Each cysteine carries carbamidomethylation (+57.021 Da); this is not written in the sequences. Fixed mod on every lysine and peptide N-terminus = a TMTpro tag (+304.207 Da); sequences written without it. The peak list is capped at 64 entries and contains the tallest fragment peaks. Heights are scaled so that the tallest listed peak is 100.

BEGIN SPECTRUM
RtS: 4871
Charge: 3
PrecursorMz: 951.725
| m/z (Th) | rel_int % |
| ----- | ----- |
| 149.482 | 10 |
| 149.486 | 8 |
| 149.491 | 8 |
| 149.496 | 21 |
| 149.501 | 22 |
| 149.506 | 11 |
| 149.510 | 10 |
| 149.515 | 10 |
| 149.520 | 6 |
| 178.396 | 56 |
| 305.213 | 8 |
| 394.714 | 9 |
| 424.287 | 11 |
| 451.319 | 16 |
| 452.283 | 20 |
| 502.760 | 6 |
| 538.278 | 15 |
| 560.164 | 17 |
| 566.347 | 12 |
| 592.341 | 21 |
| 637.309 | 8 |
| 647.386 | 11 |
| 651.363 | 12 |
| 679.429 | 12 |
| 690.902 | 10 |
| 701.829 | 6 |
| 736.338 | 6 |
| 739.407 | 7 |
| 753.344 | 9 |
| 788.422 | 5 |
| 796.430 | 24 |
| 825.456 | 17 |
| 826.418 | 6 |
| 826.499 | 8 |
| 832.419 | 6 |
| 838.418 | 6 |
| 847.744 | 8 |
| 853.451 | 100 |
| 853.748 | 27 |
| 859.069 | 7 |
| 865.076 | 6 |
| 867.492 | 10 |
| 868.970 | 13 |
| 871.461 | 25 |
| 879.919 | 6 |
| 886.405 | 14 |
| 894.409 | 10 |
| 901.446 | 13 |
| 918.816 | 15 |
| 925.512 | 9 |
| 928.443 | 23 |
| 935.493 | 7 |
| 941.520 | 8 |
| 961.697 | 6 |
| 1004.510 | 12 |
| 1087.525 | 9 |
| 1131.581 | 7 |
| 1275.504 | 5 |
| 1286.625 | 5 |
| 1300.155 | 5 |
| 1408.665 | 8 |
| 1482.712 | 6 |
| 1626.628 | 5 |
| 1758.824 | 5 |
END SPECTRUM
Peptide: ATSSHFS[+79.9663]AS[+79.9663]EES[+79.9663]M[+15.9949]DFLDK (prob. 99%)
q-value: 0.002 | Taxon: Homo sapiens | Neutral mass: 2852.153 Da | Residues the ladder does not order: A1-S4, S7-M13
Fragment annotation: {"tag ion": 305.213, "b5(2+)": 394.714, "y1": 451.319, "b7-98(2+)": 502.760, "b8-98(2+)": 538.278, "y2": 566.347, "b4": 651.363, "y3": 679.429, "b5": 788.422, "y4": 826.499, "b6": 935.493, "y5": 941.520, "b7-98": 1004.510, "y8-98": 1286.625}

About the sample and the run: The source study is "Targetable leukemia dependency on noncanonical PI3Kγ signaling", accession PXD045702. The sample originates from Homo sapiens. Sample details: extract: phosphopeptide enrichment (Fe-NTA). The proteins were cleaved with trypsin. Instrument: Orbitrap Fusion Lumos; fragmentation: HCD.